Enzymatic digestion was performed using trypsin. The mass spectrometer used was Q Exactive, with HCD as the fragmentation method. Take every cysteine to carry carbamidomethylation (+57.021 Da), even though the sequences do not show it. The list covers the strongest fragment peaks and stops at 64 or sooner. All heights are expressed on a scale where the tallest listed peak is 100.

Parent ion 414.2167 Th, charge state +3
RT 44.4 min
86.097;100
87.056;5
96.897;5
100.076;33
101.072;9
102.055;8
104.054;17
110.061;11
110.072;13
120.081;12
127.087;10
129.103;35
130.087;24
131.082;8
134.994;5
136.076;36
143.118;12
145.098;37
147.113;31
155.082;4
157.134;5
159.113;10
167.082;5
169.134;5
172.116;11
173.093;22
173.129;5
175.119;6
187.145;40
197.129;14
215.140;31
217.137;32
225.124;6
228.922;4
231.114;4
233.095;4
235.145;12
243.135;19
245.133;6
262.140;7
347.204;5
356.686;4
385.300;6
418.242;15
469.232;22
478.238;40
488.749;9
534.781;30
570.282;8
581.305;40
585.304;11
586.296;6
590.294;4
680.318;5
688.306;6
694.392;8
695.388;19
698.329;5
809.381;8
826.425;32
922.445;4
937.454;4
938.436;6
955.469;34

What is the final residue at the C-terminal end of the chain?
K, lysine.

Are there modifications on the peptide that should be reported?
No, none to report.

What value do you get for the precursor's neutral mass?
1239.628 Da = 3 × (m/z − 1.00728).

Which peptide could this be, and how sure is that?
ATIEMTRYQK
Confidence: confident

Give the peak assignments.
147.11 is y1 +K | 695.39 is y5 | 826.43 is y6 +M | 955.47 is y7 +E | 478.24 is y7++ | 534.78 is y8++ +I | 585.30 is y9++ +T | 173.09 is b2 +AT | 129.10 is y1-H2O | 130.09 is y1-NH3 | 937.45 is y7-H2O | 938.44 is y7-NH3 | 469.23 is y7-H2O++ | 155.08 is b2-H2O | 145.10 is a2 | 187.15 is internal-TI-CO | 197.13 is internal-TI-H2O | 215.14 is internal-TI | 225.12 is internal-IE-H2O | 233.10 is internal-MT | 243.14 is internal-IE | 86.10 is imm(L/I) | 101.07 is imm(Q) | 102.06 is imm(E) | 104.05 is imm(M) | 136.08 is imm(Y)

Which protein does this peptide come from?
Mitochondrial inner membrane protein OXA1L (Oxa1l, Q8BGA9), residues 193 to 202.